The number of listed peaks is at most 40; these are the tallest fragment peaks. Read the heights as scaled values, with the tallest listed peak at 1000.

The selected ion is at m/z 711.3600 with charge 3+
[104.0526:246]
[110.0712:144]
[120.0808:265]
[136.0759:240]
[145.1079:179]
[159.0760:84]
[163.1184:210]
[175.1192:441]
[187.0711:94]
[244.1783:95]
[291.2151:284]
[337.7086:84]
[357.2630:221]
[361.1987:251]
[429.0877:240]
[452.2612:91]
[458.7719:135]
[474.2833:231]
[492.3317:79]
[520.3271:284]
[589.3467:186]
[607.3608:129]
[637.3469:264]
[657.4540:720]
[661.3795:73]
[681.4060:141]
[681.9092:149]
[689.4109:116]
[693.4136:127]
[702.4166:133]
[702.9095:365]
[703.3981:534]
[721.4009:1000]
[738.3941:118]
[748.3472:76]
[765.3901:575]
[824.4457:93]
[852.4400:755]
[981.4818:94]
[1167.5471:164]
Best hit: (+144.10)-VLYSNMLGEENTYLWR
Probability correct: 0.99
Other contenders: n/a
PTMs: an iTRAQ 4-plex tag on the N-terminus
Calculated monoisotopic mass: 2131.0530 Da
Precursor error: +2.4 ppm
Protein's organism: Homo sapiens
Order not fixed by the main ion series: G8-E9, E10-N11
Peak identities: 175.1192 y1+, 361.1987 y2+, 474.2833 y3+, 637.3469 y4+, 738.3941 y5+, 981.4818 y7+, 1167.5471 y9+, 244.1783 b1+, 357.2630 b2+, 520.3271 b3+, 607.3608 b4+, 721.4009 b5+, 852.4400 b6+, 589.3467 b4-H2O+, 492.3317 a3+, 824.4457 a6+, 159.0760 internal-GE-CO, 187.0711 internal-GE, 104.0526 M immonium, 136.0759 Y immonium, 145.1079 whole tag

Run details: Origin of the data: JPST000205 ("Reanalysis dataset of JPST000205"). Taxon: Homo sapiens. Conditions of this sample: strain: HCT116; material: cells; health: colorectal cancer; itraq mix: metastatic clone (116, 117) vs non-metastatic parent clone (114, 115). The peptides come from proteins digested with trypsin. Spectra were acquired on LTQ Orbitrap Velos.